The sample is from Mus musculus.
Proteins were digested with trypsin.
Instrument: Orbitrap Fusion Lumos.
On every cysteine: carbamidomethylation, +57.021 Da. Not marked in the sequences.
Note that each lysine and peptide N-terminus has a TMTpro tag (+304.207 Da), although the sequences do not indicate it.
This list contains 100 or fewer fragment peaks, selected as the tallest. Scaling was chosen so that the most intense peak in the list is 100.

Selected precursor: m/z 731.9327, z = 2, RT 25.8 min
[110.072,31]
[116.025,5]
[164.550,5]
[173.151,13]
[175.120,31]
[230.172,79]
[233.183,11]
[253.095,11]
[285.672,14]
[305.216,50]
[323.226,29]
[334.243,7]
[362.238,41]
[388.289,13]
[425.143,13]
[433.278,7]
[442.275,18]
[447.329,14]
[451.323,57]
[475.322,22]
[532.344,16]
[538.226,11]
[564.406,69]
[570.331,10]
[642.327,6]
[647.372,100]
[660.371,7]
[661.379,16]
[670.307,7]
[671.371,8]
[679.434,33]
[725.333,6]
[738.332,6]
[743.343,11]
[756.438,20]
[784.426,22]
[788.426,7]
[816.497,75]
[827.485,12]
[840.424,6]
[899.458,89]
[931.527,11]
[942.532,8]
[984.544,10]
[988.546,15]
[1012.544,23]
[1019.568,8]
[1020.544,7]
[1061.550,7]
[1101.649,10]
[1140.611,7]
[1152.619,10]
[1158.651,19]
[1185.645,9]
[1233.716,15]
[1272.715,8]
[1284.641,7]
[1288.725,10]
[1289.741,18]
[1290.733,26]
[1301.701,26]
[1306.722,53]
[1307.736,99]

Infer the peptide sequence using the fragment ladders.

Precursor record: m/z 731.9327 | charge 2+ | neutral mass 1461.851 Da.

y series, read from the C-terminus, beginning at water plus a proton (19.018):
y1 451.323: +432.305 = K(+304.21)
y2 564.406: +113.083 = L/I
y3 679.434: +115.028 = D
y4 816.497: +137.063 = H
y5 931.527: +115.030 = D
y6 988.546: +57.019 = G
Gap between the last y ion and the whole peptide (MH+): 474.31 = a gap that fits A + V, or G + L/I, after taking off the terminal +304.21 (order open)

Beginning at a proton (1.007), read the b ions from the N-terminus:
b1 362.238: +361.231 = G with the terminal +304.21
b2 475.322: +113.084 = L/I
b3 532.344: +57.022 = G
b4 647.372: +115.028 = D
b5 784.426: +137.054 = H
b6 899.458: +115.032 = D
b7 1012.544: +113.086 = L/I
Difference between MH+ less water and the last b ion: 432.30 = K(+304.21)

Match: GLGDHDLK, calculated mass 1461.844 Da. Telling L from I takes more than these masses.

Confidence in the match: confident
Fragment ions:
| m/z | ion |
|---|---|
| 110.072 | imm. H |
| 253.095 | int. DH |
| 305.216 | cleaved tag |
| 334.243 | a1 |
| 362.238 | b1 |
| 425.143 | int. GDHD |
| 447.329 | a2 |
| 451.323 | y1 |
| 475.322 | b2 |
| 532.344 | b3 |
| 564.406 | y2 |
| 647.372 | b4 |
| 679.434 | y3 |
| 756.438 | a5 |
| 784.426 | b5 |
| 816.497 | y4 |
| 899.458 | b6 |
| 931.527 | y5 |
| 984.544 | a7 |
| 988.546 | y6 |
| 1012.544 | b7 |